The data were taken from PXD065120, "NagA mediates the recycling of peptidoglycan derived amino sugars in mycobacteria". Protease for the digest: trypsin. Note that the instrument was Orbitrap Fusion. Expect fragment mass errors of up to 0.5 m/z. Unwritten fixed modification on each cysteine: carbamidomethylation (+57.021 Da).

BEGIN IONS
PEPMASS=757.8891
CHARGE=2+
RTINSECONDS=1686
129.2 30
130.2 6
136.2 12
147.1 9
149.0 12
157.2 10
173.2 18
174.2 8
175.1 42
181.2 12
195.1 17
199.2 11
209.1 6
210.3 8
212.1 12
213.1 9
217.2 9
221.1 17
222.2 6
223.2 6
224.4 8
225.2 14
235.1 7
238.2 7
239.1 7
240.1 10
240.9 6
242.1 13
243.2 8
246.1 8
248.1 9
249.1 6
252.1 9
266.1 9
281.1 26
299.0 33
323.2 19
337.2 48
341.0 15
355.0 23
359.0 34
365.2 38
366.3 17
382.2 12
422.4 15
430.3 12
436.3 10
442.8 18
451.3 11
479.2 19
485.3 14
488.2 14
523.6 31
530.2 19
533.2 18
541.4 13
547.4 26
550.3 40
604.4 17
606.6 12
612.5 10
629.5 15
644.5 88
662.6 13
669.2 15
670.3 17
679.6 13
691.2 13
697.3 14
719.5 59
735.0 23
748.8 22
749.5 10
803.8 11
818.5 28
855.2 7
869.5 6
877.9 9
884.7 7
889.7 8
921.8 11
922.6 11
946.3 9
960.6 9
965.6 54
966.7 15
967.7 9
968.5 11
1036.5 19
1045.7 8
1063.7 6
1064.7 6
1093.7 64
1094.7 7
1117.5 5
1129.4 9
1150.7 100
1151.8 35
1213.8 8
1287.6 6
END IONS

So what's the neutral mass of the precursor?
1513.764 Da, calculated as (m/z − 1.00728) × 2.

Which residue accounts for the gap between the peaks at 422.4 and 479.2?
A difference of 56.8 is observed; it matches glycine (G), residue mass 57.0.

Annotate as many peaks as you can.
129.2 (a2) | 157.2 (b2) | 175.1 (y1) | 210.3 (b3-H2O) | 337.2 (a4) | 365.2 (b4) | 422.4 (b5) | 451.3 (a6) | 479.2 (b6) | 547.4 (y5) | 550.3 (b7) | 644.5 (y13^2) | 697.3 (b8) | 719.5 (y7) | 818.5 (y8) | 869.5 (a10) | 965.6 (y9) | 966.7 (y9 isotope) | 968.5 (b11) | 1036.5 (y10) | 1093.7 (y11) | 1094.7 (y11 isotope) | 1150.7 (y12) | 1151.8 (y12 isotope) | 1287.6 (y13)

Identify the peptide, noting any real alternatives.
VGAHGGAFVTAPTSSR (confidence 99%)

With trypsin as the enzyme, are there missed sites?
Missed cleavages: none.

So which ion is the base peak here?
At m/z 1150.7 the ion is y12, which denotes the last 12 residues (GGAFVTAPTSSR), charge 1+.

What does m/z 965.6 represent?
The peak at m/z 965.6 comes from y9, that is, the last 9 residues (FVTAPTSSR), charge 1+.